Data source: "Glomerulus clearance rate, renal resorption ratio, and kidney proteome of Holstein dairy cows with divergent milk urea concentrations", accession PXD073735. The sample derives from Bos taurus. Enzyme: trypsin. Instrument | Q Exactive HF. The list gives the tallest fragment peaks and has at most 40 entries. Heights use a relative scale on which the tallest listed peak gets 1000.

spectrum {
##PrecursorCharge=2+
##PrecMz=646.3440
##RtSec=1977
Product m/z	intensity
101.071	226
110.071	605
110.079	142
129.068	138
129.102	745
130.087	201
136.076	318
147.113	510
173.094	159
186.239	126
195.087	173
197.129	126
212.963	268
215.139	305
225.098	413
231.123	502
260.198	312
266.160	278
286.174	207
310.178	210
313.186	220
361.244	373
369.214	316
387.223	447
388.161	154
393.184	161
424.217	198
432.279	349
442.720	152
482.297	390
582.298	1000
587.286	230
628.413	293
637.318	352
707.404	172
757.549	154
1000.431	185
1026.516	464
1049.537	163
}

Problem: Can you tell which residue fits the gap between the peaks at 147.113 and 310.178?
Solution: They sit 163.065 apart, and that matches tyrosine (Y) (residue mass 163.063).

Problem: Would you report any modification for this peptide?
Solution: No reportable modification.

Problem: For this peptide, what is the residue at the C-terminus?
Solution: Lysine (K)

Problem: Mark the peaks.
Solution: y1 at 147.113, y2 at 310.178, y3 at 424.217, y6 at 707.404, y9 at 1026.516, y10^2+ at 582.298, b2 at 266.160, y1-H2O at 129.102, y1-NH3 at 130.087, immonium H at 110.071, immonium Y at 136.076

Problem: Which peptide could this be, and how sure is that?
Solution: KHGFDVALNYK
Match confidence: 0.99
Competing matches: none

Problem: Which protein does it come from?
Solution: Prostaglandin reductase 1 (PTGR1, Q3SZJ4), residues 184 to 194.

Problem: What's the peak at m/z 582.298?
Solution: For m/z 582.298, the assignment is y10^2+: the last 10 residues (HGFDVALNYK), charge 2+.